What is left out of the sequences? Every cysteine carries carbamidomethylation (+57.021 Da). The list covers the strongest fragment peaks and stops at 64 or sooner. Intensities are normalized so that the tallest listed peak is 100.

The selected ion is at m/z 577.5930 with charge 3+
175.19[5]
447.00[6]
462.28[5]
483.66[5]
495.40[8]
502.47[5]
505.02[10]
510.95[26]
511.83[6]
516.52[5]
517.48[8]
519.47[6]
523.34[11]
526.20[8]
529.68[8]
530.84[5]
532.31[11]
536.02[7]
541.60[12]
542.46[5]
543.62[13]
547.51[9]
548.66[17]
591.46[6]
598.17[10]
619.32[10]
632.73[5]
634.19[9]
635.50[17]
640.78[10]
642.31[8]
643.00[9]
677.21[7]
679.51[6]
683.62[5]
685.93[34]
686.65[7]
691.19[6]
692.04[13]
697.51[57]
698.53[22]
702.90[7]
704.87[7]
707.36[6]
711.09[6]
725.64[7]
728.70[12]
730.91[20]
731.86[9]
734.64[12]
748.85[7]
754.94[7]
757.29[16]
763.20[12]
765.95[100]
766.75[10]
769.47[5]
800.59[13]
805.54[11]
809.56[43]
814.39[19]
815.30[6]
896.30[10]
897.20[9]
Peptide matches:
#1 LSCTFNSCYTVNHK	highly likely
Modifications: only the fixed ones
Molecular formula: C73H111N21O24S2
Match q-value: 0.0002
Protein's organism: Bos taurus
Measured neutral mass: 1729.757 Da
Fragment assignments: 598.17: y5 | 505.02: y8 2+ | 635.50: y10 2+ | 685.93: y11 2+ | 765.95: y12 2+ | 809.56: y13 2+ | 462.28: b4

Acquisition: Taxonomy: Bos taurus. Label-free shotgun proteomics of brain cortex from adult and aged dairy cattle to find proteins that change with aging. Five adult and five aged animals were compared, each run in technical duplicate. Sample details: material: brain cortex; health: healthy; treatment: adult (7-12 years). Proteins were cut into peptides with trypsin. MS2 spectra: CID, acquired on LTQ Orbitrap. Fragment masses are of low resolution, good to about 0.5 m/z.